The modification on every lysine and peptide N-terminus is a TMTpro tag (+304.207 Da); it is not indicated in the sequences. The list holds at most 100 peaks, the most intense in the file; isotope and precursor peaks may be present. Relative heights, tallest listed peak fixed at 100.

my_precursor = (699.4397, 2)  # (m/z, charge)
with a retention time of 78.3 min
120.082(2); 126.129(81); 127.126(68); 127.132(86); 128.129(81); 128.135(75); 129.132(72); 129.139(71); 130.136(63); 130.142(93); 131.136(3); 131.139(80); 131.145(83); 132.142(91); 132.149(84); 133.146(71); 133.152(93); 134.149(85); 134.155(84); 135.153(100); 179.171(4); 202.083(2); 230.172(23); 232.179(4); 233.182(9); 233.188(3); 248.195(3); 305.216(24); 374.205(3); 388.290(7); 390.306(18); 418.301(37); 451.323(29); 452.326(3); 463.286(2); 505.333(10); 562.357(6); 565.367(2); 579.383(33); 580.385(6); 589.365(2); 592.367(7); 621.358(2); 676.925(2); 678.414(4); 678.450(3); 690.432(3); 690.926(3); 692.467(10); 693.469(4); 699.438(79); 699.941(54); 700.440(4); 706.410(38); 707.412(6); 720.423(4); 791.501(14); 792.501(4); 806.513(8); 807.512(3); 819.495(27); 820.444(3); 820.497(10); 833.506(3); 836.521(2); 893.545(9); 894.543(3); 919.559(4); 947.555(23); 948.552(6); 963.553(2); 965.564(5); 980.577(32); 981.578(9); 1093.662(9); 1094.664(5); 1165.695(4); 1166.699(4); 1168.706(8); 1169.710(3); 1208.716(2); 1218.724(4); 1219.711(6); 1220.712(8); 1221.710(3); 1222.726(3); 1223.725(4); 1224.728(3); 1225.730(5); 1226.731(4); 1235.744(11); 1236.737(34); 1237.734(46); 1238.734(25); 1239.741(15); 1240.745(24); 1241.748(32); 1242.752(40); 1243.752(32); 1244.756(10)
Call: ISSNIQK
Confidence: 99%
Other candidates: -
Modified residues: only the fixed ones
Elemental formula: C49[13C]14H110N12[15N]4O18
Calculated mass: 1396.8535 Da
Explained intensity: 82%
Cleavages seen: 6 of 6
Order taken from the database: none
Fragment ions:
135.153,tag reporter
130.142,tag reporter
133.152,tag reporter
132.142,tag reporter
127.132,tag reporter
134.149,tag reporter
132.149,tag reporter
134.155,tag reporter
131.145,tag reporter
126.129,tag reporter
128.129,tag reporter
131.139,tag reporter
699.438,parent++
128.135,tag reporter
129.132,tag reporter
133.146,tag reporter
129.139,tag reporter
127.126,tag reporter
130.136,tag reporter
699.941,parent++ 13C
706.410,b4+
418.301,b1+
579.383,y2+
980.577,y6+
451.323,y1+
819.495,b5+
305.216,cleaved tag
947.555,b6+
390.306,a1+
791.501,a5+
505.333,b2+
692.467,y3+
820.497,b5+ 13C
981.578,y6+ 13C
893.545,y5+
806.513,y4+
592.367,b3+
707.412,b4+ 13C
948.552,b6+ 13C
562.357,y2-NH3+
580.385,y2+ 13C
693.469,y3+ 13C
919.559,a6+
792.501,a5+ 13C
678.414,a4+
700.440,parent++ 13C2
690.432,parent-H2O++
807.512,y4+ 13C
131.136,tag reporter
452.326,y1+ 13C
894.543,y5+ 13C
963.553,y6-NH3+
202.083,SN internal

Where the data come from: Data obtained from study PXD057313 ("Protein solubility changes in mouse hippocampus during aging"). The sample is from Mus musculus. The sample: run type: fraction series; material: hippocampus; fraction: 8. The protein sample was treated with trypsin for digestion. Spectra were acquired by HCD fragmentation; the instrument was Orbitrap Exploris 480.